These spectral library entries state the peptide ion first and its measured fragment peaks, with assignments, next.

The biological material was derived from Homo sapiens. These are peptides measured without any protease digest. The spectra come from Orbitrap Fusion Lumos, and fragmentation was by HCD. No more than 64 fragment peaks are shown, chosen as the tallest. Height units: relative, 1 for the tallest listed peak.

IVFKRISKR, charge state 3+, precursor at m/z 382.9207
917.5687	0.01 [y7-NH3]
859.5529	0.08
778.4962	0.01
770.5014	0.04 [y6-NH3]
760.4841	0.10
649.4163	0.01
642.4059	0.05 [y5-NH3]
613.4162	0.01
523.7893	0.04
517.3358	0.82 [y8^2+]
508.8232	0.10 [y8-NH3^2+]
508.3308	0.02 [y8-H2O^2+]
503.3307	0.06 [y4]
500.3079	0.01
499.8195	0.01
487.3195	0.01
480.2734	0.04
467.8015	1.00 [y7^2+]
459.2885	0.16 [y7-NH3^2+]
458.7968	0.02 [y7-H2O^2+]
450.7765	0.02
450.2840	0.01
437.7854	0.02
432.2725	0.02 [FKR internal]
423.7313	0.02
394.2672	0.08 [y6^2+]
390.2470	0.02 [y3]
385.7539	0.04 [y6-NH3^2+]
377.2404	0.01
345.2259	0.02 [y8^3+]
330.2194	0.02 [y5^2+]
312.2030	0.01 [y7^3+]
276.1709	0.01 [FK internal]
219.1496	0.02
213.1600	0.04 [b2]
185.1651	0.21 [a2]
175.1192	0.18 [y1]
158.0927	0.01 [y1-NH3]
129.1025	0.06
120.0810	0.04 [imm. F]
116.0709	0.01
Confidence: almost certain

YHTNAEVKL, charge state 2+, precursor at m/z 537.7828
945.3848	0.04
943.4269	0.17
915.4310	0.06
844.3588	1.00
826.3506	0.04
815.3683	0.32 [b7]
805.3198	0.03
797.3587	0.23 [b7-H2O]
787.3745	0.08 [a7]
780.3290	0.04
774.4362	0.49 [y7]
769.3597	0.04
756.4248	0.06 [y7-H2O]
731.2758	0.04
716.3005	0.36 [b6]
715.3163	0.06
698.2896	0.12 [b6-H2O]
688.3038	0.05 [a6]
673.3901	0.06 [y6]
652.3050	0.08
634.2918	0.04
618.2635	0.47
600.2504	0.06
594.2156	0.19
587.2570	0.08 [b5]
553.2356	0.05
542.9577	0.11
542.6232	0.23
542.2888	0.22
528.7780	0.21 [parent-H2O^2+]
520.2670	0.05
515.2465	0.07
505.1793	0.05
503.2365	0.07
481.2398	0.08
472.7207	0.04
472.2132	0.12
456.2512	0.28 [y8^2+]
447.2460	0.10 [y8-H2O^2+]
422.6829	0.43
416.1778	0.09 [TNAE internal]
408.6856	0.25
402.1773	0.07 [b3]
388.2090	0.06
368.1199	0.13
359.2654	0.14 [y3]
358.1618	0.16
326.1706	0.06
309.6354	0.04
301.1295	0.65 [b2]
299.0617	0.06
284.1031	0.15
273.1346	0.13 [a2]
260.1969	0.31 [y2]
251.1501	0.05
243.1705	0.04 [y2-NH3]
231.1703	0.20
228.1707	0.11
227.1026	0.11
166.0611	0.10
136.0758	0.06 [imm. Y]
132.1020	0.17 [y1]
129.1024	0.80
110.0714	0.10 [imm. H]
Confidence: almost certain

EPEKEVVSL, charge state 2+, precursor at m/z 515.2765
899.4711	0.04
880.4424	0.12 [b8-H2O]
871.4836	0.03
862.4309	0.09
852.4490	0.03
811.4216	0.05 [b7]
793.4097	0.52 [b7-H2O]
786.3912	0.03
781.3743	0.09
775.3989	0.07
765.4147	0.22
763.3621	0.07
748.3883	0.04
712.3524	0.04 [b6]
694.3411	0.82 [b6-H2O]
682.3037	0.05
676.3302	0.07
674.4058	0.03 [y6]
666.3459	0.11
664.2939	0.05
649.3179	0.03
595.2722	0.36 [b5-H2O]
585.3259	0.05
577.2621	0.13
565.2988	0.05
507.2985	0.06
487.2561	0.03
483.2831	0.32
482.2746	0.05
481.0824	0.04
466.2297	0.09 [b4-H2O]
456.2823	0.06 [KEVV internal]
450.7552	0.04 [y8^2+]
440.7241	0.07 [b8-H2O^2+]
414.7465	0.03
402.2124	0.08
384.7366	0.03
382.2588	0.05
367.0512	0.03
357.2144	0.12 [KEV internal]
355.1611	0.04
349.0403	0.06
338.1346	0.03 [b3-H2O]
333.6767	0.07
318.2018	0.03 [y3]
309.0451	0.04
291.0352	0.03
284.1856	0.05
258.1444	0.05 [EK internal]
242.1387	0.08
240.1343	0.08 [EK-H2O internal]
219.1340	1.00 [y2]
209.0921	0.04 [b2-H2O]
201.1235	0.11 [y2-H2O]
187.1078	0.08 [VS internal]
181.0971	0.03
173.1286	0.20
171.0765	0.03
136.0759	0.04
132.1020	0.43 [y1]
129.1024	0.15
124.1122	0.03
120.0809	0.06
110.0714	0.05
Confidence: almost certain